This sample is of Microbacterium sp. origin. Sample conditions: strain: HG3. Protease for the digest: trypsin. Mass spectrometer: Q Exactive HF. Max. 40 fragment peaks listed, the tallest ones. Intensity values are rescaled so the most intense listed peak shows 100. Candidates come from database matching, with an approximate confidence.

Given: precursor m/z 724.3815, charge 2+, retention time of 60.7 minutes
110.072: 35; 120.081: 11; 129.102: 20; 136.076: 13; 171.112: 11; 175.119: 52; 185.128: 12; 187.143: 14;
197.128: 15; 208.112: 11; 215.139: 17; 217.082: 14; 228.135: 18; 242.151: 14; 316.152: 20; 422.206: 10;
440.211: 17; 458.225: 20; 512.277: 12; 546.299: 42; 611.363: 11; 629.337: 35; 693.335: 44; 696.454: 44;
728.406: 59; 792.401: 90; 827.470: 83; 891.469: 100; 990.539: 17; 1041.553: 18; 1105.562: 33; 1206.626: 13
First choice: AGLTDVVVM[Oxidation]GSNLR (high, 99%)
Mods: oxidation on M9
Error: -1.1 ppm
Share of listed intensity explained: 79%
Backbone bonds with an ion: 8 of 13
Protein: Transcription-repair-coupling factor (mfd, A0AAD3ZZ97)
Position in protein: 1106-1119
Explained peaks:
int GL 171.112
y1 175.119
int LT-CO 187.143
int LT-H2O 197.128
int LT 215.139
int TD 217.082
int NL 228.135
b3 242.151
int TDV 316.152
b5-H2O 440.211
b5 458.225
y5 546.299
y6-CH4SO 629.337
y6 693.335
y7-CH4SO 728.406
y7 792.401
y8-CH4SO 827.470
y8 891.469
y9 990.539
y10 1105.562
y11 1206.626